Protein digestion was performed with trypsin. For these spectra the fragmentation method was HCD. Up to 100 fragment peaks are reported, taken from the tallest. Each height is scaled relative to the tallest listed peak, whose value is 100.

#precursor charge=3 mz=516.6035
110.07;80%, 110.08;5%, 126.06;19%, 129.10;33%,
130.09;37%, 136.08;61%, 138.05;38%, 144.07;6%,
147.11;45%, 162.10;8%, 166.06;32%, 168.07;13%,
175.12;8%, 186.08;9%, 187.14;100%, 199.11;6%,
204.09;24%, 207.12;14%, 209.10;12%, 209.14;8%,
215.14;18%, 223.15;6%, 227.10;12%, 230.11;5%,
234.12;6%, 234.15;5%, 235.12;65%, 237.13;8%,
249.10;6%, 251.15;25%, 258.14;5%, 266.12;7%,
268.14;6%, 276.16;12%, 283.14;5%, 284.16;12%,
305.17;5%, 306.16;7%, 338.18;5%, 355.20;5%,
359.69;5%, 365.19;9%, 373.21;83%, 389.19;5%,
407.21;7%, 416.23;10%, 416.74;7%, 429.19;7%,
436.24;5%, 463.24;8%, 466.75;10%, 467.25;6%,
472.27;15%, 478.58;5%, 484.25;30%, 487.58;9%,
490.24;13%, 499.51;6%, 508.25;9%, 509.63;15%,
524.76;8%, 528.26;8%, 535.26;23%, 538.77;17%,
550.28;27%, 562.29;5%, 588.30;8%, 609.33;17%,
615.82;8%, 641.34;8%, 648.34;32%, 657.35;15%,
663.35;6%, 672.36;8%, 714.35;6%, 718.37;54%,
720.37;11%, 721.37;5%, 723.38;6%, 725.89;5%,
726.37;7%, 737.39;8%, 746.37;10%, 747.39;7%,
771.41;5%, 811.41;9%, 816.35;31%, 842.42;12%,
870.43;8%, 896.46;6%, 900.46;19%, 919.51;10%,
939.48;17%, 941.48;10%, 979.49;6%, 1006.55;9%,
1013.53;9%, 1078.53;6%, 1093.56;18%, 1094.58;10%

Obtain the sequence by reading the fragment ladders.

The 3+ precursor ion, m/z 516.6035, has neutral mass 1546.789 Da.

Reading the y ions from the C-terminus, with water plus a proton (19.018) as the start:
y1 147.11: +128.09 = K
y2 276.16: +129.05 = E
y3 373.21: +97.05 = P
y4 472.27: +99.06 = V
y5 609.33: +137.06 = H
y6 737.39: +128.06 = Q
y7 900.46: +163.07 = Y
y8 1013.53: +113.07 = L/I
MH+ exceeds the last y ion by 534.27, corresponding to residues left unassigned

b series, read from the N-terminus, starting from a proton (1.007):
b2 235.12: +234.11 = perhaps A + Y, or F + S, or H + P (order unknown)
b3 306.16: +71.04 = A
b4 407.21: +101.05 = T
b5 535.26: +128.05 = Q
b6 648.34: +113.08 = L/I
b7 811.41: +163.07 = Y
b8 939.48: +128.07 = Q

From these steps alone: [gap 234.11]ATQLYQHVPEK. Mass does not tell L from I, so L stands for either.

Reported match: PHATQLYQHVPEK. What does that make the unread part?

234.11 = PH (calculated 234.112)
Peptide mass: 1546.789 Da (calculated).

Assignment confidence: confident
Matched peaks:
m/z 373.21: y3
m/z 110.07: H immonium
m/z 235.12: b2
m/z 136.08: Y immonium
m/z 147.11: y1
m/z 130.09: y1-17
m/z 129.10: y1-18
m/z 648.34: b6
m/z 484.25: y12(3+)
m/z 535.26: b5
m/z 900.46: y7
m/z 609.33: y5
m/z 538.77: b9(2+)
m/z 939.48: b8
m/z 657.35: y11(2+)
m/z 472.27: y4
m/z 207.12: a2
m/z 227.10: int(PE)
m/z 276.16: y2
m/z 209.10: int(HA)
m/z 720.37: y6-17
m/z 365.19: int(QHV)
m/z 1013.53: y8
m/z 811.41: b7
m/z 209.14: int(HV-28)
m/z 588.30: b10(2+)
m/z 737.39: y6
m/z 237.13: int(HV)
m/z 407.21: b4
m/z 429.19: int(YQH)
m/z 306.16: b3
m/z 266.12: int(QH)
m/z 199.11: int(PE-28)
m/z 268.14: b5(2+)
m/z 305.17: y5(2+)
m/z 355.20: y3-18
m/z 389.19: b4-18
m/z 562.29: y9-18(2+)
m/z 258.14: y2-18